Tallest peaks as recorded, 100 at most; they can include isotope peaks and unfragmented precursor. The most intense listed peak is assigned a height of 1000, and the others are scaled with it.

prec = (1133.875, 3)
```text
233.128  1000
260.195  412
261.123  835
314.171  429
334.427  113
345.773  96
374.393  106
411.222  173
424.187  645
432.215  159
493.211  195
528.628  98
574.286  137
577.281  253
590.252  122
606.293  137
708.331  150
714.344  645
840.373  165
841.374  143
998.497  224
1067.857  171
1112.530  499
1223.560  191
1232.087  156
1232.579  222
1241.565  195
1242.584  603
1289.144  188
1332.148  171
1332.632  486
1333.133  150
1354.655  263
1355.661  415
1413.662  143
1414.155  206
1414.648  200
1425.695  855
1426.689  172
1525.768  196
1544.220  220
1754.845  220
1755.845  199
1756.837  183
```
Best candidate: AELPYYSLTDYDTLTEVALENGNIHSDDLK (prob. 90%)
Modifications: none | Monoisotopic mass: 3398.6042 Da | Bond coverage: 14 of 29 | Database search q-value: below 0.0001 | Source protein: Orotate phosphoribosyltransferase (pyrE, P25972) | Organism: Bacillus subtilis | Precursor neutral mass: 3398.603 Da | Stretches of unproven order: A1-L3, S7-L8, T9-L14, T15-V17, G22-I24, S26-D28, L29-K30
Fragment ions: internal-PY-CO (233.128) | y2 (260.195) | internal-PY (261.123) | b3 (314.171) | b4 (411.222) | internal-PYY (424.187) | b5 (574.286) | y5 (577.281) | y6 (714.344) | y9 (998.497) | y10 (1112.530) | y11-H2O (1223.560) | y22++ (1232.087) | y22++ M+1 (1232.579) | y11 (1241.565) | y24++ (1332.148) | y12 (1354.655) | y12 M+1 (1355.661) | y25++ (1413.662) | y25++ M+1 (1414.155) | y25++ M+2 (1414.648) | y13 (1425.695) | y13 M+1 (1426.689) | y16 (1754.845) | y16 M+1 (1755.845) | y16 M+2 (1756.837)

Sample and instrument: Species listed for the study: Escherichia coli and Bacillus subtilis subsp. subtilis 6051-HGW. Sample details: strain: ATCC 6051; material: cells; medium: Bacillus minimal medium with glucose; treatment: glucose-2-13C labeling; dose: 0% 13C2 glucose (natural abundance). Enzyme used for proteolysis: trypsin. The fragmentation method was HCD, and the measurements were made on Q Exactive Plus.